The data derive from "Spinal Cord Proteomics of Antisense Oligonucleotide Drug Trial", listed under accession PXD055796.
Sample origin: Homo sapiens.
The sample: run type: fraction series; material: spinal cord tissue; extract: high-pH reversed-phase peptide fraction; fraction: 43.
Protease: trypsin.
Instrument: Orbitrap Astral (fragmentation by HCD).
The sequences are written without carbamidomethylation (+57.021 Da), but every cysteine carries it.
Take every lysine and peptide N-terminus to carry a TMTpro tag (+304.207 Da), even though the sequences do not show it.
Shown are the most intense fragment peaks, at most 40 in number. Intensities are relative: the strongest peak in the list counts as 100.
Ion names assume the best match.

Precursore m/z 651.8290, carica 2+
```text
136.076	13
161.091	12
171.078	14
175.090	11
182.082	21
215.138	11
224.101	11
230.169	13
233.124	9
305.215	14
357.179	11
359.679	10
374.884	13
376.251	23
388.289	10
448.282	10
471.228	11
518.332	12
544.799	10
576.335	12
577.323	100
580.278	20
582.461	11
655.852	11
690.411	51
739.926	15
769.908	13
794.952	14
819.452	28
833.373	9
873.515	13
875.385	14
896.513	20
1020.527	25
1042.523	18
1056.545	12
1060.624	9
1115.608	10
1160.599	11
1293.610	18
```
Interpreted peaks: y1 +Y at 182.082 | b1 +A at 376.251 | b3 +SN at 577.323 | b4 +L at 690.411 | b5 +E at 819.452 | b7 +NS at 1020.527 | NLE internal at 357.179 | immonium Y at 136.076 | tag ion at 305.215
Peptide matches:
#1 ASNLENSTY [0.99]
Formula: C49[13C]7H88N12[15N]2O21
Precursor mass error: +0.8 ppm
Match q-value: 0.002
Taxon: Homo sapiens
Measured neutral mass: 1301.643 Da
Termini: one end was not made by the enzyme